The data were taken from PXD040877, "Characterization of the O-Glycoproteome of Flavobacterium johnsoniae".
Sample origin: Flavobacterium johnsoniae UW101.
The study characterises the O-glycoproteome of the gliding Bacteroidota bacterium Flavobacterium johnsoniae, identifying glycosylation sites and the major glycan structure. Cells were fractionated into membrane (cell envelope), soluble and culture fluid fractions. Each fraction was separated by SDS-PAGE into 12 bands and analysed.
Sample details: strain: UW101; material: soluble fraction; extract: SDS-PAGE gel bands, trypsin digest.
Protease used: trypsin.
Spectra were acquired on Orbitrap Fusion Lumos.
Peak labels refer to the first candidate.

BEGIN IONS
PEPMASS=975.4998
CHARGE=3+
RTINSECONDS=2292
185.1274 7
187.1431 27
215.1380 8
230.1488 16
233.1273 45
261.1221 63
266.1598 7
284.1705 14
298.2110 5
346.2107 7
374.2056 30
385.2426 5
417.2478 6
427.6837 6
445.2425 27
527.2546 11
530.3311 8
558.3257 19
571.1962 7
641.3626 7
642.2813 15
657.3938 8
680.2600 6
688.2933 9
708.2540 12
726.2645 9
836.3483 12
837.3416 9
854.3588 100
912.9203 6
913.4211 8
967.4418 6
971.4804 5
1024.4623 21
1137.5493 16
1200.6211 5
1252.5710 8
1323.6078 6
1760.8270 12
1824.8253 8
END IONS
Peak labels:
mz,ion
185.1274,internal IA
187.1431,a2
215.1380,b2
230.1488,internal TK
233.1273,internal PY-CO
261.1221,internal PY
266.1598,y2-H2O
284.1705,y2
298.2110,internal IAL
374.2056,internal LPY
385.2426,internal ALVT
427.6837,y7++
445.2425,internal PYIA
527.2546,y4
558.3257,internal PYIAL
571.1962,internal PDDNE
641.3626,b6-H2O
642.2813,y5
657.3938,internal PYIALV
708.2540,internal PDDNEH
836.3483,y7-H2O
854.3588,y7
912.9203,y17++
913.4211,y17++ 13C
967.4418,y8
1024.4623,y9
1137.5493,y10
1252.5710,y11
1323.6078,y12
1760.8270,y17-CH4SO
1824.8253,y17
Leading candidate: TLPYIALVTKPGVTM[Oxidation]ADLGIPDDNEHK
Confidence: 0.90
Other candidates: none
Modifications: oxidation on M15 | Formula: C130H210N32O42S | Matched intensity: 90% | Source protein: Uncharacterized protein (Fjoh_0984, A5FL98) | Species: Flavobacterium johnsoniae | Order not fixed by the main ion series: T1-L2, P3-K10, P11-M15, P21-D22, N24-E25, H26-K27